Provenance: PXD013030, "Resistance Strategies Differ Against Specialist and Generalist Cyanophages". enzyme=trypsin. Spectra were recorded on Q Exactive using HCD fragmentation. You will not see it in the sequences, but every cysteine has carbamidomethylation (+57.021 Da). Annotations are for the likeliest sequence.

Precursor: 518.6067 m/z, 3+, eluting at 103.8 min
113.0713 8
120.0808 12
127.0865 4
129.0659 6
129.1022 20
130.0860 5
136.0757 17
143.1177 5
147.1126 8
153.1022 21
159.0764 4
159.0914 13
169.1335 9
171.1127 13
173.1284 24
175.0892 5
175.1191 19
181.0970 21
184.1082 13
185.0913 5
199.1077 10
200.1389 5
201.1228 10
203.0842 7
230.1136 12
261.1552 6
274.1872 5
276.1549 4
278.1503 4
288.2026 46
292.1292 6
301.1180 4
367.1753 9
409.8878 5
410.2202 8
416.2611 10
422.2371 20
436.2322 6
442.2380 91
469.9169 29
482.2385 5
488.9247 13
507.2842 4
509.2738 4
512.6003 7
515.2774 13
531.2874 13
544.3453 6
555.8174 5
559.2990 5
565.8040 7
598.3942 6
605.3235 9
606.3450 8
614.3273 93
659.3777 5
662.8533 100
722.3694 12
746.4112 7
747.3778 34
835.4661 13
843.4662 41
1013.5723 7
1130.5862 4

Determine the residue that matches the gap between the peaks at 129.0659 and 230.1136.
The spacing comes out at 101.0477. That corresponds to threonine (T), residue mass 101.0477.

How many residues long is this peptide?
14 residues in total.

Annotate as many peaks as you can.
175.1191  y1+ +R
288.2026  y2+ +L
416.2611  y3+ +Q
531.2874  y4+ +D
659.3777  y5+ +K
746.4112  y6+ +S
843.4662  y7+ +P
422.2371  y7++
515.2774  y8++ +W
1130.5862  y9+ +T
565.8040  y9++
614.3273  y10++ +P
662.8533  y11++ +P
442.2380  y11+++
129.0659  b2+ +AG
230.1136  b3+ +T
605.3235  y10-H2O++
512.6003  precursor-H2O+++
159.0764  int GT
171.1127  int TP-CO
181.0970  int TP-H2O
185.0913  int PS
199.1077  int TP
482.2385  int PPTW
159.0914  W immonium

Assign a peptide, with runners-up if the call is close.
AGTPPTWPSKDQLR (very strong)